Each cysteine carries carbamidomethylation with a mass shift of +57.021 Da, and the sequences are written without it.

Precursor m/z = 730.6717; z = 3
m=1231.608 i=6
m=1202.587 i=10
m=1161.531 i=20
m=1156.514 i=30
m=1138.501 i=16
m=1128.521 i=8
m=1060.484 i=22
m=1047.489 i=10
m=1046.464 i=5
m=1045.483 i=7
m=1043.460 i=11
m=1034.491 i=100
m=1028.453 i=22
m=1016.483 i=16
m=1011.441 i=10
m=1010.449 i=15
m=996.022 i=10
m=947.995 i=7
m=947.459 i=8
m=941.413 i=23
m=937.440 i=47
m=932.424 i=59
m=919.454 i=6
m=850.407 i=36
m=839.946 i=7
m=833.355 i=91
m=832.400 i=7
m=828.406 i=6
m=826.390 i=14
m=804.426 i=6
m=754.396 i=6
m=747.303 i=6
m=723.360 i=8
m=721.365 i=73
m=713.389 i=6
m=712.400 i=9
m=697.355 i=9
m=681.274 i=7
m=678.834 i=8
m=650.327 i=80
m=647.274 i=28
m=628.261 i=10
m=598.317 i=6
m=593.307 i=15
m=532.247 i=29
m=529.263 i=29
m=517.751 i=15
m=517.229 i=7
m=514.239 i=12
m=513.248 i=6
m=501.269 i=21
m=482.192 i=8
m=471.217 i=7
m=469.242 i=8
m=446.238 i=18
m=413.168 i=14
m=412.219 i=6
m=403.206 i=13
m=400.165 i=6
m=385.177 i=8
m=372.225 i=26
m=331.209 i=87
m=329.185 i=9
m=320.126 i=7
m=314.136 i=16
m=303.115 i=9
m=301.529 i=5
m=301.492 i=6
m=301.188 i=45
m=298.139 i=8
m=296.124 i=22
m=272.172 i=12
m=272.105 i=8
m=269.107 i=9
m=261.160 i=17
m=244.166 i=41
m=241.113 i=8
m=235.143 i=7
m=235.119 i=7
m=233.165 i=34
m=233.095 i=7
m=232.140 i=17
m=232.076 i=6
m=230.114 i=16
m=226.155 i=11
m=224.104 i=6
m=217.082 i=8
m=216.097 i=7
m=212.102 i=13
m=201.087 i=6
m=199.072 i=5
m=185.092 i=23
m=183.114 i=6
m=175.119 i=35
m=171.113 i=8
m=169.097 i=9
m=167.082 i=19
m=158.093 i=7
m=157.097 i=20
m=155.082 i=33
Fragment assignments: 157.097 = internal-VG, 158.093 = y1-NH3, 167.082 = internal-PS-H2O, 169.097 = internal-PA, 175.119 = y1, 185.092 = internal-PS, 199.072 = internal-SE-H2O, 201.087 = internal-AE, 216.097 = internal-SQ, 217.082 = internal-SE, 232.140 = y2, 233.165 = a2, 235.119 = internal-HP, 241.113 = internal-MH-CO, 261.160 = b2, 269.107 = internal-MH, 296.124 = internal-PSE-H2O, 298.139 = internal-PAE, 314.136 = internal-PSE, 320.126 = internal-GFD, 331.209 = y3, 413.168 = internal-PAED, 446.238 = y4, 471.217 = b8++, 501.269 = a4, 517.751 = y10++, 529.263 = b4, 593.307 = y5, 628.261 = internal-PAEDSQ, 650.327 = y6, 697.355 = b6, 721.365 = y7, 826.390 = b7, 832.400 = y8-H2O, 850.407 = y8, 937.440 = y9, 941.413 = b8, 1010.449 = b9-H2O, 1016.483 = y10-H2O, 1028.453 = b9, 1034.491 = y10, 1128.521 = a10, 1138.501 = b10-H2O, 1156.514 = b10
Potential peptides:
- FLMHPAEDSQPSEAGFDVGR (99%)
Chemical formula: C95H140N26O32S | Precursor mass error: +3.9 ppm | Observed mass: 2188.993 Da | Order not shown by the fragments: F1-L2, M3-H4, P5-A6

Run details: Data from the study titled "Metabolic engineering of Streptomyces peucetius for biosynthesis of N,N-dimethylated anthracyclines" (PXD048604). Species: Streptomyces peucetius subsp. caesius. Digestion: trypsin. Spectra from Q Exactive HF, fragmentation method HCD.